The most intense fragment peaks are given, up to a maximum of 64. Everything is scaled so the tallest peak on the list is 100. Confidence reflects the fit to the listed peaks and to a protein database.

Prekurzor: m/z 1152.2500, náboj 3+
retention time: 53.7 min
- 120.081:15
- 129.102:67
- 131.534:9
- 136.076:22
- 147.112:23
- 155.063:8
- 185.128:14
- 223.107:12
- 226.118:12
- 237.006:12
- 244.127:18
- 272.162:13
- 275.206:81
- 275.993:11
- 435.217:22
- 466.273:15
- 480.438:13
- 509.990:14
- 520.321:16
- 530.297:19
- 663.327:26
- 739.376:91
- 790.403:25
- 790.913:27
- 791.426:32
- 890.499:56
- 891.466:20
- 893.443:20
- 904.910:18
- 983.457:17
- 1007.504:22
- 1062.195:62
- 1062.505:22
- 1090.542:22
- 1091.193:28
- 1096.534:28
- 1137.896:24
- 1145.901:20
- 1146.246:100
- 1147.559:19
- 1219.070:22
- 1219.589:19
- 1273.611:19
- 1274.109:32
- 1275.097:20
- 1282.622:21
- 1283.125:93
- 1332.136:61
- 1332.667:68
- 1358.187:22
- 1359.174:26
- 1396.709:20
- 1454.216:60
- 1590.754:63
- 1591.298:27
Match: LASYLDKVQALEEANNDLENKIQ[Deamidated]DWYDKK, probability 80%
Measured neutral mass: 3453.728 Da
Fragment assignments: y1-H2O at 129.102, immonium Y at 136.076, y1 at 147.112, b2 at 185.128, b3 at 272.162, y2 at 275.206, b4 at 435.217, b5-H2O at 530.297, b6 at 663.327, y5 at 739.376, y12++ at 790.913, b7 at 791.426, b8 at 890.499, y7 at 983.457, y17++ at 1062.505, y8 at 1096.534, p-H2O+++ at 1146.246, y20++ at 1219.070, y21-H2O++ at 1274.109, y21++ at 1283.125, y22++ at 1332.667, y23++ at 1396.709, y24++ at 1454.216, b27++ at 1590.754

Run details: Material from Homo sapiens was analysed. Enzymatic digestion was performed using trypsin. Precursors were fragmented using HCD.